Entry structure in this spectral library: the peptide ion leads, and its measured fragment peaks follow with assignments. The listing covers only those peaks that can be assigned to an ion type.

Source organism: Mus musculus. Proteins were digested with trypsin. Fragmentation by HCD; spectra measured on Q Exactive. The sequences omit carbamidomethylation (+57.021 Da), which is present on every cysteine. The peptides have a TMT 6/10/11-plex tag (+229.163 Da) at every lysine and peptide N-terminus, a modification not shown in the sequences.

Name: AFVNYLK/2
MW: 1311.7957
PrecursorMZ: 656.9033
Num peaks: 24
120.081 23 imm F
136.075 10 imm Y
230.170 100 tag ion
273.212 21 a(1)
301.206 38 b(1)
361.186 3 internal FVN
376.275 64 y(1)
420.280 12 a(2)
448.274 35 b(2)
489.359 33 y(2)
519.348 8 a(3)
547.343 19 b(3)
633.391 3 a(4)
648.391 4 parent-17^2
652.422 13 y(3)
661.385 26 b(4)
749.435 3 y(4)-17
766.464 19 y(4)
796.456 9 a(5)
824.448 18 b(5)
865.532 9 y(5)
909.539 3 a(6)
937.532 8 b(6)
1012.601 9 y(6)
Reliability: confident

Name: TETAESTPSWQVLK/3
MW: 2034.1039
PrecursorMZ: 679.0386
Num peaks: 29
101.071 7 imm Q
102.055 14 imm E
157.097 10 internal PS-28
159.091 100 imm W
167.081 6 internal PS-18
185.092 15 internal PS
230.170 94 tag ion
274.118 6 internal SW
315.144 11 internal WQ
331.217 10 b(1)
376.275 90 y(1)
460.259 10 b(2)
489.359 91 y(2)
499.229 10 internal PSWQ
561.307 16 b(3)
588.427 50 y(3)
632.344 27 b(4)
699.459 13 y(4)-17
716.484 23 y(4)
733.393 6 a(5)
761.385 38 b(5)
830.406 17 b(6)-18
848.418 28 b(6)
921.470 11 a(7)
931.454 22 b(7)-18
949.465 27 b(7)
1086.647 5 y(7)
1115.528 11 b(9)-18
1133.550 11 b(9)
Reliability: confident

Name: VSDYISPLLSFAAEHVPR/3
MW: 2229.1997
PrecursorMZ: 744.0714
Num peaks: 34
102.055 10 imm E
110.071 80 imm H
120.081 90 imm F
136.075 55 imm Y
157.097 9 internal SP-28
175.119 24 y(1)
183.112 39 internal IS-18
183.149 38 internal PL-28
185.092 8 internal SP
201.123 9 internal IS
209.139 7 internal HV-28
211.144 28 internal PL
230.170 100 tag ion
237.134 8 internal HV
255.145 9 y(2)-17
272.171 32 y(2)
298.175 9 internal ISP
329.238 11 b(1)
338.146 8 internal AEH
371.239 9 y(3)
508.297 23 y(4)
531.297 69 b(3)
637.341 6 y(5)
694.359 76 b(4)
708.377 18 y(6)
779.408 22 y(7)
807.443 35 b(5)
876.465 42 b(6)-18
894.475 47 b(6)
926.481 21 y(8)
1013.514 48 y(9)
1104.611 12 b(8)
1126.598 25 y(10)
1336.732 11 y(12)
Reliability: confident

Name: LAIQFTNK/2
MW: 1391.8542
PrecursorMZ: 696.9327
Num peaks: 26
101.071 2 imm Q
120.081 10 imm F
230.170 100 tag ion
315.259 19 a(1)
343.253 30 b(1)
376.275 22 y(1)
386.295 6 a(2)
414.290 41 b(2)
473.292 2 y(2)-17
490.317 10 y(2)
499.379 5 a(3)
527.374 19 b(3)
591.365 14 y(3)
627.438 3 a(4)
655.432 19 b(4)
688.420 3 parent-17^2
738.433 14 y(4)
774.506 3 a(5)
802.501 7 b(5)
848.483 2 y(5)-18
849.464 5 y(5)-17
866.491 12 y(5)
903.549 4 b(6)
979.575 7 y(6)
1017.592 2 b(7)
1050.612 13 y(7)
Reliability: confident

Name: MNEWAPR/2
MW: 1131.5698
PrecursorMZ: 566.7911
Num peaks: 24
102.055 14 imm E
112.087 19 imm R-17
158.092 22 y(1)-17
159.091 57 imm W
175.119 49 y(1)
230.170 99 tag ion
244.092 11 internal NE
255.145 89 y(2)-17
272.171 32 y(2)
326.182 13 y(3)-17
333.215 9 a(1)
343.208 12 y(3)
361.210 18 b(1)
430.171 6 internal NEW
475.252 22 b(2)
529.287 45 y(4)
576.300 30 a(3)
604.295 100 b(3)
755.343 7 y(6)-17
762.378 24 a(4)
772.371 19 y(6)
790.373 50 b(4)
833.414 9 a(5)
861.410 32 b(5)
Reliability: confident

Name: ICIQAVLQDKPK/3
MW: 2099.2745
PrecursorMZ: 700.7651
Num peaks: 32
101.071 6 imm Q
133.043 5 imm C(cam)
230.170 100 tag ion
246.126 7 internal CI-28
274.121 6 internal CI
315.259 17 a(1)
343.253 21 b(1)
376.275 30 y(1)
402.180 4 internal CIQ
415.796 36 y(3)^2
455.317 11 y(2)-18
473.217 4 internal CIQA
473.328 40 y(2)
503.284 21 b(2)
537.339 3 y(5)^2
588.373 6 a(3)
593.881 4 y(6)^2
616.367 10 b(3)
678.933 4 y(8)^2
716.433 3 a(4)
744.426 16 b(4)
814.474 5 b(10)^2
815.462 23 b(5)
830.584 10 y(3)
879.518 5 y(11)^2
914.532 12 b(6)
945.612 6 y(4)
1027.616 5 b(7)
1073.673 4 y(5)
1186.756 8 y(6)
1270.700 13 b(9)
1356.860 3 y(8)
Reliability: confident